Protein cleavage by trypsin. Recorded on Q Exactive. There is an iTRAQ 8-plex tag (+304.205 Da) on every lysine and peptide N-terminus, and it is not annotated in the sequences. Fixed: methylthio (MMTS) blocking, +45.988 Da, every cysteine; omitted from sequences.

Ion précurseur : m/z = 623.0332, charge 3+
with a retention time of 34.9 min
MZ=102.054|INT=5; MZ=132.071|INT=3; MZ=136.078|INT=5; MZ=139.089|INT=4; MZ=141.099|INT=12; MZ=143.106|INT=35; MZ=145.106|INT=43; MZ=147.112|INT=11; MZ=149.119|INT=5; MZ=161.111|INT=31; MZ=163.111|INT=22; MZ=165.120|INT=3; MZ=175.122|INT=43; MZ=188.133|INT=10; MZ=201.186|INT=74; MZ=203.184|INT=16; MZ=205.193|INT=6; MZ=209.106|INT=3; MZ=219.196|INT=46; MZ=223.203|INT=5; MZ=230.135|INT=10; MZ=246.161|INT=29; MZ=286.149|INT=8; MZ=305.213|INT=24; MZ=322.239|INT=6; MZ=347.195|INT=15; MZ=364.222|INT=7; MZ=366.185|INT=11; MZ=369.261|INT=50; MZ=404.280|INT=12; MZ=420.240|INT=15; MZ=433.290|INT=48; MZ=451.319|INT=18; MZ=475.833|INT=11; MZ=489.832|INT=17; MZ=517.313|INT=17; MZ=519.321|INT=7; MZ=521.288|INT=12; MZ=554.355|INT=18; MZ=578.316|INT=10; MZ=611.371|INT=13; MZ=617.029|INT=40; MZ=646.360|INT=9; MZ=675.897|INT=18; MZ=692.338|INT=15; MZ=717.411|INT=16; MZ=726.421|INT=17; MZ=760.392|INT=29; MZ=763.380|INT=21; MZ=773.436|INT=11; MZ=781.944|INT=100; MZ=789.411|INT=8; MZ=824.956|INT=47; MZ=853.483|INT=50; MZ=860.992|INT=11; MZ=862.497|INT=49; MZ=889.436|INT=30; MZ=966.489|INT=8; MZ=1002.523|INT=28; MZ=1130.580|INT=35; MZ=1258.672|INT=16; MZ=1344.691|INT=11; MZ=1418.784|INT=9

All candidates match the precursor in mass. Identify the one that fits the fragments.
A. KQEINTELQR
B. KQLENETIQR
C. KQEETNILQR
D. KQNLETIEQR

The answer is B. Counting the matched b and y ions gives 10 for A, 14 for B, 6 for C and 7 for D.

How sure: 0.99
Fragment assignments: b1 2+ (369.26), b2 2+ (433.29), y1 (175.12), precursor-H2O 3+ (617.03), y9 (1130.58), y7 (889.44), y6 (760.39), y8 (1002.52), cleaved tag (305.21), b4 2+ (554.36), b6 2+ (675.90), b3 2+ (489.83), y4 (517.31), b7 2+ (726.42), b7-H2O 2+ (717.41), b5 2+ (611.37), y5 (646.36), y2-NH3 (286.15), Imm-E (102.05)